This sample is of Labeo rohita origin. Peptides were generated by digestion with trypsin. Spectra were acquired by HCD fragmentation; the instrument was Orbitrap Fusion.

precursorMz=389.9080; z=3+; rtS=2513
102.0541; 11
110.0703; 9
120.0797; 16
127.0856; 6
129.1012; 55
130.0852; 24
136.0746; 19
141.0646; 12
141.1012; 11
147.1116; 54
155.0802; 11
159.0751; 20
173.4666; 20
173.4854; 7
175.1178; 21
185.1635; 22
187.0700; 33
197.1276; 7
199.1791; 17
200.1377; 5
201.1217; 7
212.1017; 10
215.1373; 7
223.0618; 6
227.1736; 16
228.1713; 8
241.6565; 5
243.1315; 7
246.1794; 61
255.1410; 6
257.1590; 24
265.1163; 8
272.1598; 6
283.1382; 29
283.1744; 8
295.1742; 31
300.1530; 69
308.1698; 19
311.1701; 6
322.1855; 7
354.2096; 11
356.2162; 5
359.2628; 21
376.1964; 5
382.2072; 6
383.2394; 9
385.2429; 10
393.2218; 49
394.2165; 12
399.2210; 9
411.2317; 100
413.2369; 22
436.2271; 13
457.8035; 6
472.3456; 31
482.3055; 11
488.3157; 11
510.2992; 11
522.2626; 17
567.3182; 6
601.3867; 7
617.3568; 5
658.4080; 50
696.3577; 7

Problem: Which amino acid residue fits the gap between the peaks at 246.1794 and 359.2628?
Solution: The observed gap, 113.0834, agrees with the residue mass of leucine or isoleucine (L/I), 113.0841.

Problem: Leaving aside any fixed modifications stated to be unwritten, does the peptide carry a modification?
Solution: None to report.

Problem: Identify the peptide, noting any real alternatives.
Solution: KAGPGVGELIVK
Conf.: 0.99

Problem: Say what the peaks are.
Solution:
imm E	102.0541
b3-H2O++	120.0797
internal GP-CO	127.0856
y1-H2O	129.1012
y1-NH3	130.0852
y1	147.1116
internal GP	155.0802
internal GE-CO	159.0751
internal GE	187.0700
internal LI-CO	199.1791
b2	200.1377
internal GPG	212.1017
internal EL-CO	215.1373
internal LI	227.1736
internal EL	243.1315
y2	246.1794
b3	257.1590
internal AGPG	283.1382
internal GEL	300.1530
internal GPGV	311.1701
b4	354.2096
internal ELI	356.2162
y3	359.2628
a5	383.2394
b5-H2O	393.2218
internal VGEL	399.2210
b5	411.2317
internal GELI	413.2369
y4	472.3456
a6	482.3055
b6	510.2992
b7	567.3182
y5	601.3867
y6	658.4080
b8	696.3577